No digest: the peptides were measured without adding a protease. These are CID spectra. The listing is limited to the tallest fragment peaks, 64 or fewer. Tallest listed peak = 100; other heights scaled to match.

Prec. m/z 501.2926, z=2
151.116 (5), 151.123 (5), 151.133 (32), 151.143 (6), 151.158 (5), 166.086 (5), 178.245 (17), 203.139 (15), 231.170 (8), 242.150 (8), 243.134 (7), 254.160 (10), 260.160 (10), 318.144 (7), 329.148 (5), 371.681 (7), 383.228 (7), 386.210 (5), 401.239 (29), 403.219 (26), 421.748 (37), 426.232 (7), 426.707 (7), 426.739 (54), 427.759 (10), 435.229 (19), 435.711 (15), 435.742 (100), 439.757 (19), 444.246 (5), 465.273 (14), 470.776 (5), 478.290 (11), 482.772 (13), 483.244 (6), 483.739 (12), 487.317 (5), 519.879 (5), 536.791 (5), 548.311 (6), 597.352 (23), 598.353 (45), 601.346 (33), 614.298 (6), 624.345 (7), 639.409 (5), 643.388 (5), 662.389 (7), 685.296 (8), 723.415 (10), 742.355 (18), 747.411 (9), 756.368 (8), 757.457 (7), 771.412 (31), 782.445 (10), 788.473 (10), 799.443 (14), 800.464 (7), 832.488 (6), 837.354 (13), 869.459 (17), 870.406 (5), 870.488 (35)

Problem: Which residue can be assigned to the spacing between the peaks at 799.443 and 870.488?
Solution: The gap comes to 71.045. The residue that fits is alanine (A), residue mass 71.037.

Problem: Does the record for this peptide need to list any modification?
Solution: No modifications to list.

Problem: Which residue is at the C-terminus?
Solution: Residue: leucine or isoleucine (L/I).

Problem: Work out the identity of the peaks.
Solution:
435.74 b8++
426.74 b8-H2O++
870.49 b8
601.35 b5
401.24 y4
597.35 internal PRVFP
203.14 y2
799.44 b7
383.23 y4-H2O
548.31 y5

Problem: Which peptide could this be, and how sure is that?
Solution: TPRVFPTAL
Certainty: 95%

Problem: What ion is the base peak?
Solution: m/z 435.742 is assigned as b8++, that is, the first 8 residues (TPRVFPTA), charge 2+.

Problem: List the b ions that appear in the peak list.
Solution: b5, b7 and b8.

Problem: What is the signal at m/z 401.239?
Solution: The ion at m/z 401.239 is y4, corresponding to the last 4 residues (PTAL), charge 1+.